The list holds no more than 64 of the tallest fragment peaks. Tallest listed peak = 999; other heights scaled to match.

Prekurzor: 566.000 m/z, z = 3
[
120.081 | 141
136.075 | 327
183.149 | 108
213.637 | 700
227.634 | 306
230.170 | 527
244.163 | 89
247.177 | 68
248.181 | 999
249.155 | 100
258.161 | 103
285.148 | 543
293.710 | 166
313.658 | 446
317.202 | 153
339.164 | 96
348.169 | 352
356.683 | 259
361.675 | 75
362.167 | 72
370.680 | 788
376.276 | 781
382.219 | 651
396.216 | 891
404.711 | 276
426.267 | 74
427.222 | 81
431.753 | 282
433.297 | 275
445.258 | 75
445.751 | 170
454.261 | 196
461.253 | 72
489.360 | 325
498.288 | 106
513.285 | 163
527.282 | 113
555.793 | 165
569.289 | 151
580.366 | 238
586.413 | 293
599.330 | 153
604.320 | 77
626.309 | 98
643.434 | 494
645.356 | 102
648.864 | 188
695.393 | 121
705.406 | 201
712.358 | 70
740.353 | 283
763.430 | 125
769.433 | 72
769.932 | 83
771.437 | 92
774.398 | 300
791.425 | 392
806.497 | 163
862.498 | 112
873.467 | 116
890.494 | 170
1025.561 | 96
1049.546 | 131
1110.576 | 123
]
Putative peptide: [TMT6plex]-REFEVYGPIK[TMT6plex]
Reliability: high
Could also be: none in contention
Modifications: a TMT 6/10/11-plex tag on the N-terminus and a TMT 6/10/11-plex tag on K10; Molecular formula: C74[13C]8H128N16[15N]2O20; Calculated monoisotopic mass: 1694.9761 Da; Cleavages seen: 7 of 9; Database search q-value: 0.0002; Precursor neutral mass: 1694.978 Da
Peak annotations:
| m/z | ion |
|---|---|
| 396.216 | b4++ |
| 376.276 | y1+ |
| 230.170 | whole tag |
| 643.434 | y4+ |
| 791.425 | b4+ |
| 136.075 | immonium Y |
| 489.360 | y2+ |
| 774.398 | b4-NH3+ |
| 586.413 | y3+ |
| 445.751 | b5++ |
| 890.494 | b5+ |
| 293.710 | y3++ |
| 555.793 | b7++ |
| 806.497 | y5+ |
| 120.081 | immonium F |
| 763.430 | a4+ |
| 1110.576 | b7+ |
| 873.467 | b5-NH3+ |
| 527.282 | b6++ |
| 862.498 | a5+ |
| 498.288 | b2-NH3+ |
| 258.161 | b2++ |
| 645.356 | b3-NH3+ |
| 249.155 | b2-H2O++ |
| 604.320 | b8++ |

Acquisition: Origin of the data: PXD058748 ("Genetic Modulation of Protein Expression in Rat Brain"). The sample material stems from Rattus norvegicus. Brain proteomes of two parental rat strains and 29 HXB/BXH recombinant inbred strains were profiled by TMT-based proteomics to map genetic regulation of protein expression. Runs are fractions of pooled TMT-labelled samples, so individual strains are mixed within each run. Sample details: material: whole brain. Peptides were produced with trypsin as the protease. Run on Orbitrap Fusion, fragmented with HCD.